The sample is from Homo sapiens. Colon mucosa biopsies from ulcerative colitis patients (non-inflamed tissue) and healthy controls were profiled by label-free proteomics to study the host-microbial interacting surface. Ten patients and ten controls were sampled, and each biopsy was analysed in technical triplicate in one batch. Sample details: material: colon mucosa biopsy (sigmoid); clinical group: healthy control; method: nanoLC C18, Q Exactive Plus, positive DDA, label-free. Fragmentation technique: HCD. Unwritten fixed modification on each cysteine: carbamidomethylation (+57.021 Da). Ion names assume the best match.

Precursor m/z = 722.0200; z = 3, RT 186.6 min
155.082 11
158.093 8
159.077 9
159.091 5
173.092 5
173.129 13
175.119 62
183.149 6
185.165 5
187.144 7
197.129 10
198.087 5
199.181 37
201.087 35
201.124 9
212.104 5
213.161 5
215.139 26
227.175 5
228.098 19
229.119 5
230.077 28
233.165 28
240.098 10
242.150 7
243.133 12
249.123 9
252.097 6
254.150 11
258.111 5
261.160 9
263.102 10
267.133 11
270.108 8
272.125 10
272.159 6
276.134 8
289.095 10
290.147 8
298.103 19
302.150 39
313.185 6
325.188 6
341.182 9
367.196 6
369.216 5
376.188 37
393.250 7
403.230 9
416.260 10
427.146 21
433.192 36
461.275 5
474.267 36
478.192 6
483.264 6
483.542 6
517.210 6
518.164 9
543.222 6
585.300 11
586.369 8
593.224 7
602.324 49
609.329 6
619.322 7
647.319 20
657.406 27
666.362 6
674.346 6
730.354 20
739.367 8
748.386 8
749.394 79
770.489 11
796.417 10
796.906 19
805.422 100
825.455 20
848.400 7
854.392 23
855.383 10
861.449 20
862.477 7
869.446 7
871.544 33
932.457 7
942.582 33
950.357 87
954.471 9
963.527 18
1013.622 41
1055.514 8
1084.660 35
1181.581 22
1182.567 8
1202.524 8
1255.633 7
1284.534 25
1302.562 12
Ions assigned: {"175.119": "y1 +R", "290.147": "y2 +D", "403.230": "y3 +L", "474.267": "y4 +A", "602.324": "y5 +Q", "749.394": "y6 +F", "862.477": "y7 +L", "963.527": "y8 +T", "1255.633": "y10 +YE", "805.422": "y13^2 +PTR", "869.446": "y14^2 +Q", "298.103": "b3 +[Gln->pyro-Glu]-QDA", "427.146": "b4 +E", "1302.562": "b11", "158.093": "y1-NH3", "585.300": "y5-NH3", "748.386": "y12-NH3^2", "796.417": "y13-H2O^2", "796.906": "y13-NH3^2", "270.108": "a3", "313.185": "int. QAL", "647.319": "int. PTRYE"}
Sequence: [Gln->pyro-Glu]-QDAEQPTRYETLFQALDR - 0.99
Mods: cyclisation to pyroglutamate on the N-terminus
Cleavages seen: 12 of 17
Protein match: Mitochondrial adenyl nucleotide antiporter SLC25A24 (SLC25A24, Q6NUK1)
Residues: 16-33
Taxon: Homo sapiens
Residues whose order the peaks leave open: Q1-A3, P6-R8, Y9-E10